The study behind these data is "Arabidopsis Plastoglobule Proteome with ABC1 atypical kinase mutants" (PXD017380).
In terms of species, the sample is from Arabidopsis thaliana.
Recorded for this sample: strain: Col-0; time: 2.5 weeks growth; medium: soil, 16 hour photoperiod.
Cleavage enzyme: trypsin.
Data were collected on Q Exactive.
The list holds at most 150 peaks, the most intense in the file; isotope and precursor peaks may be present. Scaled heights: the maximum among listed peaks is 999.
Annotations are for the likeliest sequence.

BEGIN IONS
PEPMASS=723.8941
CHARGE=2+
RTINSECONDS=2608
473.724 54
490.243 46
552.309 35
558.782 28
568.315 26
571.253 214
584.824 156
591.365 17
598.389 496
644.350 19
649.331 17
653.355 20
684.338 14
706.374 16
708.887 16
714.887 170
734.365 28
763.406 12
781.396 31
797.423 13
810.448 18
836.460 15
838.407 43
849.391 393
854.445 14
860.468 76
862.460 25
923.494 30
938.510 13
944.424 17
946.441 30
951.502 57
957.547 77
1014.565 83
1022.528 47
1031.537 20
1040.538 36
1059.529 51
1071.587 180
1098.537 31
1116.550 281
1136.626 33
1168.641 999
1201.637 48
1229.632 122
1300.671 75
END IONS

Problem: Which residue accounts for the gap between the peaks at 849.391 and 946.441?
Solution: The match is proline (P): gap 97.050, residue mass 97.053.

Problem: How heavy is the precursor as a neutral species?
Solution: By the relation M = (m/z − 1.00728) × 2, M is 1445.774 Da.

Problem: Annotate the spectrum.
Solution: 598.389 = y6; 957.547 = y9; 1014.565 = y10; 1071.587 = y11; 1168.641 = y12; 584.824 = y12++; 653.355 = y13++; 490.243 = b5; 734.365 = b7; 849.391 = b8; 946.441 = b9; 473.724 = b9++; 1059.529 = b10; 1116.550 = b11; 558.782 = b11++; 1229.632 = b12; 1300.671 = b13; 644.350 = y13-H2O++; 1098.537 = b11-H2O; 706.374 = a7; 1031.537 = a10; 1201.637 = a12; 714.887 = precursor-H2O++; 571.253 = internal PGGPFD

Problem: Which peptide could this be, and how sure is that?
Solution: {"(+27.99)-LHPGGPFDPLGLAK": "85%", "something else": "15%"}

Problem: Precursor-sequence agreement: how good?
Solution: Calculation gives m/z 723.8906, hence an error of +4.8 ppm.

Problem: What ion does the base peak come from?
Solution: m/z 1168.641: y12, the last 12 residues (PGGPFDPLGLAK), charge 1+.